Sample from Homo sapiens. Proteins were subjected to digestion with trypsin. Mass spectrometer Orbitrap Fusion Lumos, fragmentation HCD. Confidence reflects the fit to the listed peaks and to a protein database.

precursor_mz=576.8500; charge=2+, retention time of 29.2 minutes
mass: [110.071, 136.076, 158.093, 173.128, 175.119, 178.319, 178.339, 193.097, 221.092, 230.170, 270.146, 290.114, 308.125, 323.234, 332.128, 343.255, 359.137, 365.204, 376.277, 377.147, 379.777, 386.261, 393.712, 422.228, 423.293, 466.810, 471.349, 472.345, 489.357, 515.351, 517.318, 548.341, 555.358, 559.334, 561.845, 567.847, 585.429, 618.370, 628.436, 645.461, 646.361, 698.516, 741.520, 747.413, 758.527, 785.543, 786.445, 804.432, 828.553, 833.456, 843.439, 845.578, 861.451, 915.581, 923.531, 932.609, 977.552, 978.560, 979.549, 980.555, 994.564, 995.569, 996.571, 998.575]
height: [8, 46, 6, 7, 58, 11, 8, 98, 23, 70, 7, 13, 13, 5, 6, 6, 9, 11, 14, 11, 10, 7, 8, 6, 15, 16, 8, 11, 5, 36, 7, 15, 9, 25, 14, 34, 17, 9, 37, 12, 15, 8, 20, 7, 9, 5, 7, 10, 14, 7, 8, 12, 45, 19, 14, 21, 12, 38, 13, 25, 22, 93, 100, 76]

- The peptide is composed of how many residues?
  8 residues long.

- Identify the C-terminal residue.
  R, that is, arginine.

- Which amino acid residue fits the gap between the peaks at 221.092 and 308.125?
  Observed 87.033, residue mass 87.032, matched to serine (S).

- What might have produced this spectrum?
  GYSSLLK[TMT6plex]R, 99%

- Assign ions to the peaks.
  193.097 a2, 230.170 whole tag, 175.119 y1, 136.076 imm. Y, 628.436 y3-NH3, 515.351 y2-NH3, 567.847 precursor-H2O^2, 221.092 b2, 932.609 y6, 741.520 y4-NH3, 915.581 y6-NH3, 466.810 y6^2, 548.341 y7^2, 423.293 y5^2, 828.553 y5-NH3, 290.114 b3-H2O, 308.125 b3, 645.461 y3, 845.578 y5, 377.147 b4-H2O, 379.777 y4^2, 158.093 y1-NH3